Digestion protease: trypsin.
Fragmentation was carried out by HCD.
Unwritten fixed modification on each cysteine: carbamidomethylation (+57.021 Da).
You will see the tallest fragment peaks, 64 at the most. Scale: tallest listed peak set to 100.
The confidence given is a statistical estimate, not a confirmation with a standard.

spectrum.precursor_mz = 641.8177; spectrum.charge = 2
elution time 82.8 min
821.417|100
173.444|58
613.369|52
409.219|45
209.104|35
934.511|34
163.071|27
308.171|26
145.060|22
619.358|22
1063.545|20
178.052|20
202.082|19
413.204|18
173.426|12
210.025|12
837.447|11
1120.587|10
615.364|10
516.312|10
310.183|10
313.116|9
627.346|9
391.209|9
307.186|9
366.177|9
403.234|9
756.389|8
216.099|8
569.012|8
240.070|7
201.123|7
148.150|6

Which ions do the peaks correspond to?
- 163.07: y2 +SG
- 209.10: b2 +AH
- 308.17: b3 +V
- 409.22: b4 +T
- 619.36: b6 +PL
- 310.18: b6++
- 821.42: b8 +SD
- 934.51: b9 +L
- 1063.55: b10 +E
- 145.06: y2-H2O
- 202.08: y3-H2O
- 391.21: b4-H2O
- 201.12: internal VT
- 413.20: internal PLSD

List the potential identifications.
1. AHVTPLSDLEGSG: confident, 99%

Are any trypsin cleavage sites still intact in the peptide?
The peptide contains none.

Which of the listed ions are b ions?
b2, b3, b4, b6, b8, b9 and b10.

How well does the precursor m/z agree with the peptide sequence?
The m/z should be 641.8173 in theory, so the error is +0.6 ppm.

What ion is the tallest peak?
m/z 821.417 represents b8, namely the first 8 residues (AHVTPLSD), charge 1+.